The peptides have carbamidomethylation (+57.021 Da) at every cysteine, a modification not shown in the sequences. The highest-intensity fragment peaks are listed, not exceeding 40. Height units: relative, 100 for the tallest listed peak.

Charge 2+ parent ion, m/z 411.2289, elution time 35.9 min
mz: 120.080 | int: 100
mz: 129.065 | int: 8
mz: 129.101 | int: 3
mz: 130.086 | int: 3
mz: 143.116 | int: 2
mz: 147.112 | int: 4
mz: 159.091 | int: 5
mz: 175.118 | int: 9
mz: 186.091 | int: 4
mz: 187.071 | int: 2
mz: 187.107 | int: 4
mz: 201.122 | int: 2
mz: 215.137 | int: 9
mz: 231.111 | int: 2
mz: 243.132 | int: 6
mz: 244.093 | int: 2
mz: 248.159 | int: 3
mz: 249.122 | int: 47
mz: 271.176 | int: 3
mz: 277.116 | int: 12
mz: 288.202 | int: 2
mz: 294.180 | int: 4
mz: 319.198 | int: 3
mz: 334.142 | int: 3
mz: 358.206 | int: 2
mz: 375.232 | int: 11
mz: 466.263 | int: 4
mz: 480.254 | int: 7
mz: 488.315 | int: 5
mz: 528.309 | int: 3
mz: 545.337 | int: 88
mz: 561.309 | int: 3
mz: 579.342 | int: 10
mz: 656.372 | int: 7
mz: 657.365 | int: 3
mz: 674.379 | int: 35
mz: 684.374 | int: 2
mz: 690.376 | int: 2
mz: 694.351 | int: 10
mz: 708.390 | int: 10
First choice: FEGLSLR
Estimated confidence: 99%
Modifications: none | Chemical formula: C37H60N10O11 | Theoretical neutral mass: 820.4443 Da | Protein's organism: Caenorhabditis elegans | Precursor neutral mass: 820.443 Da | Stretches of unproven order: none
Fragment annotation: 120.080 -> imm F, 175.118 -> y1, 187.071 -> int EG, 201.122 -> int LS, 249.122 -> a2, 271.176 -> y2-NH3, 277.116 -> b2, 288.202 -> y2, 334.142 -> b3, 358.206 -> y3-NH3, 375.232 -> y3, 488.315 -> y4, 528.309 -> y5-NH3, 545.337 -> y5, 656.372 -> y6-H2O, 674.379 -> y6

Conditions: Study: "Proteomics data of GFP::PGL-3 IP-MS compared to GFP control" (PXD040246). The sample material stems from Caenorhabditis elegans. The sample: material: embryos; treatment: heat stress (26 °C); extract: GFP-Trap immunoprecipitation. Digestion: trypsin. Spectra from Orbitrap Exploris 480, fragmentation method HCD.